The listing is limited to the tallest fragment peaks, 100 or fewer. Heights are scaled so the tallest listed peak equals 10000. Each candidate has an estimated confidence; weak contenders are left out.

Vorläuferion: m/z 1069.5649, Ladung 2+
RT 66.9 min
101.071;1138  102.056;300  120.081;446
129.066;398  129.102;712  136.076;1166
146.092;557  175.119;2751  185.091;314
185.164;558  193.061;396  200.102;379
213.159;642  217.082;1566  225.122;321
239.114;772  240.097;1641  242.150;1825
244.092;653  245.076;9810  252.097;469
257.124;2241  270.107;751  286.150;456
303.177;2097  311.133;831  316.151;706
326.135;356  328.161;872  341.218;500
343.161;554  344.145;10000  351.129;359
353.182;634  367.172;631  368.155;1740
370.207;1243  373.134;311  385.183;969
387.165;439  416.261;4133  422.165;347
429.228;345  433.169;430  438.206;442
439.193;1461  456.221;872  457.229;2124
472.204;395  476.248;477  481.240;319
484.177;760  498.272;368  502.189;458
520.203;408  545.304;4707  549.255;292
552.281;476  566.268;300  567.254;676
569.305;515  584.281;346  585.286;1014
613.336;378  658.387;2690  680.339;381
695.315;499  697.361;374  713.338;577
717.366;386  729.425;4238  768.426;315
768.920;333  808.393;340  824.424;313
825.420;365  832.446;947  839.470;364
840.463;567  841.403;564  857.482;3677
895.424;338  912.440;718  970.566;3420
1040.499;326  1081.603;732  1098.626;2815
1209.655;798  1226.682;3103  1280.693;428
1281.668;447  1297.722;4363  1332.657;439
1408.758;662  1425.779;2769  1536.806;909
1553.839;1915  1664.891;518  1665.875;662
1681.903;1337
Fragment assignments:
175.119  y1 +R
303.177  y2 +Q
416.261  y3 +L
545.304  y4 +E
658.387  y5 +L
729.425  y6 +A
857.482  y7 +Q
970.566  y8 +L
1098.626  y9 +Q
1226.682  y10 +Q
1297.722  y11 +A
1425.779  y12 +Q
1553.839  y13 +Q
1681.903  y14 +Q
245.076  b2 +N(+0.98)E
344.145  b3 +V
457.229  b4 +I
585.286  b5 +Q
841.403  b7 +QQ
912.440  b8 +A
1040.499  b9 +Q
286.150  y2-NH3
839.470  y7-H2O
840.463  y7-NH3
1081.603  y9-NH3
1209.655  y10-NH3
1280.693  y11-NH3
1408.758  y12-NH3
1536.806  y13-NH3
832.446  y14-H2O^2
326.135  b3-H2O
217.082  a2
316.151  a3
185.164  int(VI-CO)
200.102  int(QA)
213.159  int(VI)
242.150  int(IQ)
257.124  int(QQ)
328.161  int(QQA)
341.218  int(VIQ)
370.207  int(IQQ)
385.183  int(QQQ)
456.221  int(QQQA)
101.071  imm(Q)
102.056  imm(E)
Top candidate: N(+0.98)EVIQQQAQQLQALELQR
Assignment confidence: 98%
Elemental formula: C90H152N28O32
Monoisotopic mass: 2137.1127 Da
Error: +1.2 ppm
Backbone bonds with an ion: 16 of 17
Source protein: Aluminum tubes, isoform G (alt, Q960Y8)
Protein positions: 473-490
Taxon: Drosophila melanogaster
Precursor neutral mass: 2137.115 Da
Order not shown by the fragments: N1-E2

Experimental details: Sample from Drosophila melanogaster. The proteins underwent trypsin digestion. Tandem mass spectra were obtained on Q Exactive by means of HCD fragmentation.